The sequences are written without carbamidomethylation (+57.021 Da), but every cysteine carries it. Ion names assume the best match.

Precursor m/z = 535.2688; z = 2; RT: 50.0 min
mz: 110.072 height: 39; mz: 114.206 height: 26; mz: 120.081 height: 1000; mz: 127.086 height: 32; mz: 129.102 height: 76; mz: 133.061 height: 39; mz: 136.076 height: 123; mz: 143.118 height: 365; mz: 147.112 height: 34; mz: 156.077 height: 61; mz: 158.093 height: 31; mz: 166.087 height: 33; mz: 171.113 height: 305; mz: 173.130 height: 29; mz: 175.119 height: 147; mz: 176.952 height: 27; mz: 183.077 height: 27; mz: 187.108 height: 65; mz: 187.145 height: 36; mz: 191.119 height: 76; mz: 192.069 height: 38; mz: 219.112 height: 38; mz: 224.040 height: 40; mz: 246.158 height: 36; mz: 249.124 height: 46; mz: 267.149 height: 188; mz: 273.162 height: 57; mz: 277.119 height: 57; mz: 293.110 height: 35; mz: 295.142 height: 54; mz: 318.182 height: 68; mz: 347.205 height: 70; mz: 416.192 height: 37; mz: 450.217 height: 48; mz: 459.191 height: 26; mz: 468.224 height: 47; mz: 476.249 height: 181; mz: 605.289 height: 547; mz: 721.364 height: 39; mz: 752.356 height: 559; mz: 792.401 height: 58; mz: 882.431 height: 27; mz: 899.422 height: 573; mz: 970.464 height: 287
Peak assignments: y1 +R (175.119), y2 +A (246.158), y3 +T (347.205), y4 +E (476.249), y5 +E (605.289), y6 +F (752.356), y7 +F (899.422), y7^2 (450.217), y8 +A (970.464), b2 +VA (171.113), b3 +F (318.182), y1-17 (158.093), a2 (143.118), int(AF-28) (191.119), int(AF) (219.112), int(FE-28) (249.124), int(FF-28) (267.149), int(FE) (277.119), int(FF) (295.142), Imm-F (120.081)
Potential peptides:
#1 VAFFEETAR, probability 0.99
Modified residues: none | Chemical formula: C49H72N12O15 | Precursor mass error: -0.9 ppm | Share of listed intensity explained: 82% | Cleavages seen: 8 of 8 | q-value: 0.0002 | Source protein: Aminoacylase-1 (ACY1, Q03154) | Residues: 35-43 | Organism: Homo sapiens | Residues the ladder does not order: none

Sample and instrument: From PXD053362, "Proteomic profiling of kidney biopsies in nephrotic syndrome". Organism: Homo sapiens. Conditions of this sample: material: laser-microdissected kidney biopsy tissue (FFPE); clinical group: idiopathic nephrotic syndrome. Cleavage enzyme: trypsin. Instrument: Orbitrap Exploris 480; fragmentation: HCD.